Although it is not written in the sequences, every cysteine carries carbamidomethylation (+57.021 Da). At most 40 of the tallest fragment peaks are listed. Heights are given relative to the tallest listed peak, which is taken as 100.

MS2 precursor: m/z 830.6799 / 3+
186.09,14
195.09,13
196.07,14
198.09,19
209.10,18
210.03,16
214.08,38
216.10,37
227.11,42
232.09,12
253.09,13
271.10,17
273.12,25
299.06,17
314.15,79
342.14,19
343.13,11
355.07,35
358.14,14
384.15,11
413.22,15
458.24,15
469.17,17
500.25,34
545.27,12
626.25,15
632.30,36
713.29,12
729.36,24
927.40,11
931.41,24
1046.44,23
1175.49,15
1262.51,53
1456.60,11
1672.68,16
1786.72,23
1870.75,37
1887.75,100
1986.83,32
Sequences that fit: {"GSSGSQVTNSEGHSEDSDTQSVSAH": "very high, 99%"}
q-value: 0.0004
Protein match: Filaggrin (FLG, P20930)
Position in protein: 1389-1413
Neutral mass: 2489.018 Da
Peptide ends: one end was not made by the enzyme
Fragment matches:
y18 1887.75
y3 314.15
y12 1262.51
y2 227.11
b3-H2O 214.08
y18-NH3 1870.75
SQ internal 216.10
y5 500.25
y19 1986.83
GSQ internal 273.12
y7 729.36
y9 931.41
y17 1786.72
y10 1046.44
SQ-H2O internal 198.09
y2-H2O 209.10
HSED internal 469.17
b4-H2O 271.10
y16 1672.68
y4 413.22
y11 1175.49
b5-H2O 358.14
GH internal 195.09
b3 232.09
y14 1456.60

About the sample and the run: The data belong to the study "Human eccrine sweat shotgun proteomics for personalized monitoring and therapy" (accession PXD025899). The origin of the sample is Homo sapiens. Sample conditions: material: eccrine sweat; clinical group: healthy. Proteolysis: trypsin. The data come from Q Exactive Plus. Fragment peaks have been charge-reduced to 1+ wherever their charge could be determined.